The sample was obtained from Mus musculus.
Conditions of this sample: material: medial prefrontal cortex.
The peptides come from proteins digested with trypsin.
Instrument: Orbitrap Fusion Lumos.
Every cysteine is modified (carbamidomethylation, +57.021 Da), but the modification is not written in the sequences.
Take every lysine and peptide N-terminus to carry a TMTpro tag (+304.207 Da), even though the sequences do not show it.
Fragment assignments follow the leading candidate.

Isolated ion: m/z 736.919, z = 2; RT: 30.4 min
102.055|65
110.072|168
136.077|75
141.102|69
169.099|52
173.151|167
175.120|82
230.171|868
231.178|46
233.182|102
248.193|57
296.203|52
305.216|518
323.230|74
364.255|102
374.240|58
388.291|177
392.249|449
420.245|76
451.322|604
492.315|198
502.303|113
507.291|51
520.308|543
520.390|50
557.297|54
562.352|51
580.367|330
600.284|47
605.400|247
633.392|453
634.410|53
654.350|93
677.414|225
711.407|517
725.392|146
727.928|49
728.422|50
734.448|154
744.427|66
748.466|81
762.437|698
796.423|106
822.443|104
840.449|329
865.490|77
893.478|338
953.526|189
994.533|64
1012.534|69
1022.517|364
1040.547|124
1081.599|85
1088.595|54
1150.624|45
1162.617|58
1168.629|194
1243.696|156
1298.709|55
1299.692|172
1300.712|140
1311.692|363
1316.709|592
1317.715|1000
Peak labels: 451.322 -> y1 +K; 580.367 -> y2 +E; 711.407 -> y3 +M; 840.449 -> y4 +E; 1081.599 -> y6 +QL; 392.249 -> b1 +S; 520.308 -> b2 +Q; 633.392 -> b3 +L; 762.437 -> b4 +E; 893.478 -> b5 +M; 1022.517 -> b6 +E; 562.352 -> y2-H2O; 822.443 -> y4-H2O; 502.303 -> b2-H2O; 744.427 -> b4-H2O; 364.255 -> a1; 492.315 -> a2; 605.400 -> a3; 102.055 -> imm(E); 305.216 -> whole tag
Candidates, best first:
  SQLEMEK (prob. 99%)
Bonds covered: 6 of 6; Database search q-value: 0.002; Source protein: Protein phosphatase 1 regulatory subunit 12A (Ppp1r12a, Q9DBR7); Position in protein: 977-983; Organism: Mus musculus; Precursor neutral mass: 1471.823 Da; Residues whose order the peaks leave open: none